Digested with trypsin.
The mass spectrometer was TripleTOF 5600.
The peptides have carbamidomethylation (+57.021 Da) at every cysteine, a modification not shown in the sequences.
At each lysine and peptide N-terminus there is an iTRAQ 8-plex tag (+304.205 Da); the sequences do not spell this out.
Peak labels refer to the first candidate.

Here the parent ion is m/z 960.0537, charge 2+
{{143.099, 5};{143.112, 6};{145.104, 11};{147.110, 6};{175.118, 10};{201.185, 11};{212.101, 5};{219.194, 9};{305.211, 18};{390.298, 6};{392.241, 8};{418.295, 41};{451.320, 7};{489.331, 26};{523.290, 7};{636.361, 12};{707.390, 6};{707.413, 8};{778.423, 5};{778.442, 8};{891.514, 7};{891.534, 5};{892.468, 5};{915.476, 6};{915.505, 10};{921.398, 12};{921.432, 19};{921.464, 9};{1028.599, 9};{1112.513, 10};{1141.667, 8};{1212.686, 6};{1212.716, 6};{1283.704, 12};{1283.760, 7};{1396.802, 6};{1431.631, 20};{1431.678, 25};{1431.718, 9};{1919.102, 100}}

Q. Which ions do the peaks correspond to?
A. 175.118 -> y1; 915.505 -> y9; 1028.599 -> y10; 1141.667 -> y11; 1212.716 -> y12; 1283.760 -> y13; 1396.802 -> y14; 392.241 -> b1; 523.290 -> b2; 636.361 -> b3; 707.413 -> b4; 778.442 -> b5; 891.534 -> b6

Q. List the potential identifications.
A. SMLAALIAAQATALNR, 99%

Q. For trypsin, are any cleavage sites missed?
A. There are none.

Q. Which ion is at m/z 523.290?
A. m/z 523.290 is labelled b2, which refers to the first 2 residues (SM), charge 1+.

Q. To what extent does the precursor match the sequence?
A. From the calculated m/z, 960.0561, an error of -2.5 ppm follows.

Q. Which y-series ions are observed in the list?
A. y1, y9, y10, y11, y12, y13 and y14.